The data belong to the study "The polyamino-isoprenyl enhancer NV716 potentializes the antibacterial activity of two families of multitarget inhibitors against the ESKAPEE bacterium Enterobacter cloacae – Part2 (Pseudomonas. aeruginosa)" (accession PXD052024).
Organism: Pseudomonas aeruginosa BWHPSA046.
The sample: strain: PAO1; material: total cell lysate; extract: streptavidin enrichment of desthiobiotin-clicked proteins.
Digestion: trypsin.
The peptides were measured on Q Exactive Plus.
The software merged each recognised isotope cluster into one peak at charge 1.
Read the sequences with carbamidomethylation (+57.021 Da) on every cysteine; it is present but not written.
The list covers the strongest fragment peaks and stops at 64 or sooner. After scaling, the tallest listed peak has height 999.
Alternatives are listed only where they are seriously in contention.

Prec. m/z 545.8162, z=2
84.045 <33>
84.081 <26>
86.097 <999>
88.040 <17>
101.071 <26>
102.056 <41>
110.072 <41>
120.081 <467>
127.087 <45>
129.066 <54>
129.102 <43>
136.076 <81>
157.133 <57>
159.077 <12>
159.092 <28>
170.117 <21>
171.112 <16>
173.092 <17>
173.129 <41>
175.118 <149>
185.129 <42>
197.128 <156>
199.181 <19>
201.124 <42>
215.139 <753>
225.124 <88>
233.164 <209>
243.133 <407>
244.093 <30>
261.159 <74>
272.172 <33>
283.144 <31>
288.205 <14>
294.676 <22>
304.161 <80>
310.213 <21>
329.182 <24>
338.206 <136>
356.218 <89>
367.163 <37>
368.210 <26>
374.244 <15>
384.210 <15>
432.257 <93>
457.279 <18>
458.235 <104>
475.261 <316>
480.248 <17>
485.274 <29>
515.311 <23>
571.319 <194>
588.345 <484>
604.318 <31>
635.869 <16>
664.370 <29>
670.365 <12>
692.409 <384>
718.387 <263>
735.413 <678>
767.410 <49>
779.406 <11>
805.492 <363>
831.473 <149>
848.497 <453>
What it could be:
#1 EILFIK[+43.0058]ER, 0.90
Modifications: carbamylation on K6
Chemical formula: C50H83N13O14
Calculated monoisotopic mass: 1089.6182 Da
Mass error: -0.4 ppm
Share of listed intensity explained: 77%
Backbone bonds with an ion: 6 of 7
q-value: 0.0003
Assignments: [(86.10, "immonium L/I"), (215.14, "a2"), (735.41, "y5"), (588.35, "y4"), (120.08, "immonium F"), (848.50, "y6"), (243.13, "b2"), (475.26, "y3"), (718.39, "y5-NH3"), (233.16, "LF-CO internal"), (571.32, "y4-NH3"), (175.12, "y1"), (831.47, "y6-NH3"), (338.21, "b3-H2O"), (458.24, "y3-NH3"), (432.26, "FIK[+43.0058] internal"), (356.22, "b3"), (225.12, "b2-H2O"), (304.16, "y2"), (261.16, "LF internal"), (102.06, "a1"), (84.05, "immonium E-H2O"), (485.27, "b4-H2O"), (368.21, "y5^2"), (294.68, "y4^2"), (374.24, "ILF internal")]